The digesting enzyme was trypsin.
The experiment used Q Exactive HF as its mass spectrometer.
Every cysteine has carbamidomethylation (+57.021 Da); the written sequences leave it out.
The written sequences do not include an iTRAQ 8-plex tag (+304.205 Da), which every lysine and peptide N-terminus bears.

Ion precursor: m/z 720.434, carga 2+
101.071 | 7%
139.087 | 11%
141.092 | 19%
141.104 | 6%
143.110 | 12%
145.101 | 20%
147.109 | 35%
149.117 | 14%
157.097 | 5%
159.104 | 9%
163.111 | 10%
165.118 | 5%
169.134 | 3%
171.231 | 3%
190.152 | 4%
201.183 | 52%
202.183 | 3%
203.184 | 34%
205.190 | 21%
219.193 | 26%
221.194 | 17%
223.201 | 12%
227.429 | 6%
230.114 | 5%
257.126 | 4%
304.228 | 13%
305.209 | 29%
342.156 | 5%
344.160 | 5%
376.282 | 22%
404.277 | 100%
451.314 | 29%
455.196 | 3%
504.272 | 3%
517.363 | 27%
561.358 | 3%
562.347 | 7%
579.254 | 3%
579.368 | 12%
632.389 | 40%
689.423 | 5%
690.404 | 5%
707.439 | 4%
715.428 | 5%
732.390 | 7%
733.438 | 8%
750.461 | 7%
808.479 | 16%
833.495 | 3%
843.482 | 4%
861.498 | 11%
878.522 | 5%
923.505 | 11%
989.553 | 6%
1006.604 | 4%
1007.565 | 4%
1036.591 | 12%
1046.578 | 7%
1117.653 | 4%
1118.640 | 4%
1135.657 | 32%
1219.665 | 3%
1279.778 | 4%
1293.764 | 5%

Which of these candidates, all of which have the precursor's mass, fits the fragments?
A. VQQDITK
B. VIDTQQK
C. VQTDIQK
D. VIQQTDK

Candidate B: VIDTQQK. Match counts for b and y ions: 4 for A, 12 for B, 6 for C and 6 for D.

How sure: confident
Identified fragments:
451.314  y1+
579.368  y2+
707.439  y3+
808.479  y4+
923.505  y5+
1036.591  y6+
404.277  b1+
517.363  b2+
632.389  b3+
733.438  b4+
861.498  b5+
989.553  b6+
562.347  y2-NH3+
689.423  y3-H2O+
690.404  y3-NH3+
715.428  b4-H2O+
843.482  b5-H2O+
376.282  a1+
833.495  a5+
101.071  Q immonium
305.209  cleaved tag